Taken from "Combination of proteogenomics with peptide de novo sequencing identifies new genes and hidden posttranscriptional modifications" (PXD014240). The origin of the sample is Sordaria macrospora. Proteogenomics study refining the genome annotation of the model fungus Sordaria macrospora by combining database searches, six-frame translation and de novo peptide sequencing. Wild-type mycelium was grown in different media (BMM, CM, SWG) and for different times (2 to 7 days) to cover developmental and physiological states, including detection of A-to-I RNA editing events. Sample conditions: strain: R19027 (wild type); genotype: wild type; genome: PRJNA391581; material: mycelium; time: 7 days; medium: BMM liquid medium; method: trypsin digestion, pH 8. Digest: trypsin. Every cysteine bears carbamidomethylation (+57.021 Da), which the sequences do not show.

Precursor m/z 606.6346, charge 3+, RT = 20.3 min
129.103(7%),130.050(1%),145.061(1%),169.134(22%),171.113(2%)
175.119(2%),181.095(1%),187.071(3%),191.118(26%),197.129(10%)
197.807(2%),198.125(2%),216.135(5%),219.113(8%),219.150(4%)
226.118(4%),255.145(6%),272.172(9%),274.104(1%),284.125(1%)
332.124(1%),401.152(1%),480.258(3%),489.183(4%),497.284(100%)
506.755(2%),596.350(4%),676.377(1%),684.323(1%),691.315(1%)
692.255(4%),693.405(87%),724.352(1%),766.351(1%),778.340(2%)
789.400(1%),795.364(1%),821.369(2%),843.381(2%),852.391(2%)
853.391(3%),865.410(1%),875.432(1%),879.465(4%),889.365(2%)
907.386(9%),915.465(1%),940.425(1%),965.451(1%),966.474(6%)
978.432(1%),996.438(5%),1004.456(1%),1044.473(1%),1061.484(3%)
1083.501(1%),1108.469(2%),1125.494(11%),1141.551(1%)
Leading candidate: AFSKPM[+15.9949]SSSGEPVPQPR (very strong)
PTMs: oxidation on M6 | Molecular formula: C78H124N22O26S | Mass error: +2.3 ppm | Intensity explained: 82% | Backbone bonds with an ion: 9 of 16 | Protein: nicotinate phosphoribosyltransferase (SMACR_01330, A0A8S8ZW58) | Position in protein: 286-302 | Observed mass: 1816.882 Da | Residues whose order the peaks leave open: A1-F2, S3-S8, P14-Q15
Peaks accounted for:
175.12  y1+
272.17  y2+
497.28  y4+
596.35  y5+
693.41  y6+
879.47  y8+
219.11  b2+
852.39  b8+
996.44  b10+
1125.49  b11+
255.15  y2-NH3+
480.26  y4-NH3+
676.38  y6-NH3+
684.32  y13-NH3++
865.41  y16-NH3++
978.43  b10-H2O+
1061.48  b11-CH4SO+
1108.47  b11-NH3+
191.12  a2+
145.06  internal SG
169.13  internal PV-CO
187.07  internal GE
197.13  internal PV
198.13  internal PQ-CO
216.14  internal SK
226.12  internal PQ
274.10  internal SGE
284.13  internal GEP